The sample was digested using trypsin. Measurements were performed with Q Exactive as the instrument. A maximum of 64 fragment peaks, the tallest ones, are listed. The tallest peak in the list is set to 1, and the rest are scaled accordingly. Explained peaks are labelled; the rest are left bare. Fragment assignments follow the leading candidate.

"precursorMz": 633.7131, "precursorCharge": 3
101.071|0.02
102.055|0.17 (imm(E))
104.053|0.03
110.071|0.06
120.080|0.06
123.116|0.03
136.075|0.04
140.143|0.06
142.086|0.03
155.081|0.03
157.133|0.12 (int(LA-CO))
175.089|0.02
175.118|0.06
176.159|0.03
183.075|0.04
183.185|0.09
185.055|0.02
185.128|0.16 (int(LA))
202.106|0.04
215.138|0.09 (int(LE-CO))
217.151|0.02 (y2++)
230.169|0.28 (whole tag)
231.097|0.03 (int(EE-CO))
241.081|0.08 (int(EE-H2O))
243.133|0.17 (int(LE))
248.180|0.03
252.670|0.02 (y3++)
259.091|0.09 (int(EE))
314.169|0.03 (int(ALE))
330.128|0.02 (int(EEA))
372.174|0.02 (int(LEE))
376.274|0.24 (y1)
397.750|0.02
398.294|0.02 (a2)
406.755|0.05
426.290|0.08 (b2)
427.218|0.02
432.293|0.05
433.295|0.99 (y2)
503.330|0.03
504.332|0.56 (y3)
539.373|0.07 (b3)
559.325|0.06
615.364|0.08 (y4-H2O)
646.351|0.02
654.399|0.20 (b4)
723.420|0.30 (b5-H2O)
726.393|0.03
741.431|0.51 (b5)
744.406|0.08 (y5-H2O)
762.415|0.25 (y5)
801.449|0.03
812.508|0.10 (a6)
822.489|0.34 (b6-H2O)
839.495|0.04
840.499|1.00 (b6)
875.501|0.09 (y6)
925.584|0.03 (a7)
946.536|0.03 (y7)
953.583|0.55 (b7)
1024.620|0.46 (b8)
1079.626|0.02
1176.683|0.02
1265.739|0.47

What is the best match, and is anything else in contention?
1. (tmt)-PVIDSVLALEEAGK(tmt), probability 99%

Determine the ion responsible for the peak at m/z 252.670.
The ion observed at m/z 252.670 is y3++. It represents the last 3 residues (AGK), charge 2+.

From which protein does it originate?
Enoyl reductase (ER) domain-containing protein (NEMVEDRAFT_v1g86996, A7RMP3), residues 352 to 365.

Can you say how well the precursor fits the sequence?
Using the theoretical m/z of 633.7116, one obtains an error of +2.3 ppm.